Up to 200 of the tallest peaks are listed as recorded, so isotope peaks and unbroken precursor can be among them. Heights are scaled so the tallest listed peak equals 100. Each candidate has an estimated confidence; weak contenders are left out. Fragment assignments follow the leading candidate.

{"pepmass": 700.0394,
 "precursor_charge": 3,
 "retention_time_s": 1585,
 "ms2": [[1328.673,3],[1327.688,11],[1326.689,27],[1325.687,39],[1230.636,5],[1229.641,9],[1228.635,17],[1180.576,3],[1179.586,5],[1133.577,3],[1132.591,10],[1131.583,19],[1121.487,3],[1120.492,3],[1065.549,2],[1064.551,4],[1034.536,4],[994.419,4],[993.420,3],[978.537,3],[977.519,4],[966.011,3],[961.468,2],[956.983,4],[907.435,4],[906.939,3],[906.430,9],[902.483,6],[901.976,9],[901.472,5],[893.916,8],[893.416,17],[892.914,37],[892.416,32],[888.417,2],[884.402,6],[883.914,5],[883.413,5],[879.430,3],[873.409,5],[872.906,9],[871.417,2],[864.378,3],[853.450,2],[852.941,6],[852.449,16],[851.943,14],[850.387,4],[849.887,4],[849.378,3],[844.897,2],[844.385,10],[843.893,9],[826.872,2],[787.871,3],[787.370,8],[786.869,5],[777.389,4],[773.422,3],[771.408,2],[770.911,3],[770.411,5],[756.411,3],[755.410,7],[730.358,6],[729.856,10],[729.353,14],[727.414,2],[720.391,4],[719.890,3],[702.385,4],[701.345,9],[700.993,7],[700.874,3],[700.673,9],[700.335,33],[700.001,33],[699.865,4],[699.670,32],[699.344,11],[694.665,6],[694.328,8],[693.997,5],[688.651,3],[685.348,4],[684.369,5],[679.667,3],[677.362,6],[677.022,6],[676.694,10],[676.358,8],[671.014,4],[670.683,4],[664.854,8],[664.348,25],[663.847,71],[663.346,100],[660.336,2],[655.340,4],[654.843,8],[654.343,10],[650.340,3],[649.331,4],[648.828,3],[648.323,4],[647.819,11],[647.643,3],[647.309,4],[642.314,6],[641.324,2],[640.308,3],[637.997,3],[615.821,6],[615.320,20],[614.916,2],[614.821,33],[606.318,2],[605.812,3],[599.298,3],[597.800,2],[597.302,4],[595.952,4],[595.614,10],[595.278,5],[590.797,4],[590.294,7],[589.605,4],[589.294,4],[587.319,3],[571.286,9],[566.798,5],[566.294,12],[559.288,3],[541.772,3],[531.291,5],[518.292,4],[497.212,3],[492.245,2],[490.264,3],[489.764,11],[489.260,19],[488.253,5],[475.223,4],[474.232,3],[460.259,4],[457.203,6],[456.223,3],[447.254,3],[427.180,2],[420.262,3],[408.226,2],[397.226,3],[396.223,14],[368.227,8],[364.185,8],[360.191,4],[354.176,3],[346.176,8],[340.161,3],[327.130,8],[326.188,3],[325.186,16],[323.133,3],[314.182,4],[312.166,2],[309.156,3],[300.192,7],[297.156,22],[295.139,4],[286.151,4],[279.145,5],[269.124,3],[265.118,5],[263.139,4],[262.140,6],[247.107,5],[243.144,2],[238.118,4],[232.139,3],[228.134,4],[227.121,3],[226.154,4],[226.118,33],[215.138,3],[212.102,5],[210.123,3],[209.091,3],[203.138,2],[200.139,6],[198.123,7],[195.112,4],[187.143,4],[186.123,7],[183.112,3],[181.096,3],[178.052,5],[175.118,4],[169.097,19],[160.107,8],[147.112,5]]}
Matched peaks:
147.112 → y1
262.140 → y2
447.254 → y3
518.292 → y4
777.389 → y6
906.430 → y7
1034.536 → y8
1131.583 → y9
566.294 → y9++
1228.635 → y10
614.821 → y10++
1325.687 → y11
663.346 → y11++
719.890 → y12++
770.411 → y13++
851.943 → y14++
901.472 → y15++
676.358 → y17+++
169.097 → b2
297.156 → b3
396.223 → b4
559.288 → b5
660.336 → b6
773.422 → b7
888.417 → y7-H2O
605.812 → y10-H2O++
654.343 → y11-H2O++
956.983 → y16-NH3++
279.145 → b3-H2O
755.410 → b7-H2O
368.227 → a4
531.291 → a5
187.143 → TI-CO internal
195.112 → PP internal
198.123 → PQ-CO internal
200.139 → QV-CO internal
215.138 → TI internal
226.118 → PQ internal
226.154 → PK internal
228.134 → QV internal
247.107 → YT-H2O internal
263.139 → VY internal
265.118 → YT internal
325.186 → PQV internal
346.176 → VYT-H2O internal
364.185 → VYT internal
420.262 → PPPK internal
488.253 → PQVY internal
492.245 → QVYT internal
589.294 → PQVYT internal
677.362 → PPPKEQ internal
702.385 → PQVYTI internal
227.121 → PQ internal M+1
326.188 → PQV internal M+1
397.226 → b4 M+1
566.798 → y9++ M+1
606.318 → y10-H2O++ M+1
615.320 → y10++ M+1
615.821 → y10++ M+2
654.843 → y11-H2O++ M+1
655.340 → y11-H2O++ M+2
663.847 → y11++ M+1
664.348 → y11++ M+2
664.854 → y11++ M+3
676.694 → y17+++ M+1
720.391 → y12++ M+1
756.411 → b7-H2O M+1
770.911 → y13++ M+1
771.408 → y13++ M+2
852.449 → y14++ M+1
901.976 → y15++ M+1
902.483 → y15++ M+2
907.435 → y7 M+1
1132.591 → y9 M+1
1229.641 → y10 M+1
1230.636 → y10 M+2
1326.689 → y11 M+1
1327.688 → y11 M+2
Possible sequences:
  APQVYTIPPPKEQMAK(cam)DK: 65%
Measured neutral mass: 2097.096 Da

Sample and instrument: Proteins were cut into peptides with trypsin. Spectra from Q Exactive, fragmentation method HCD.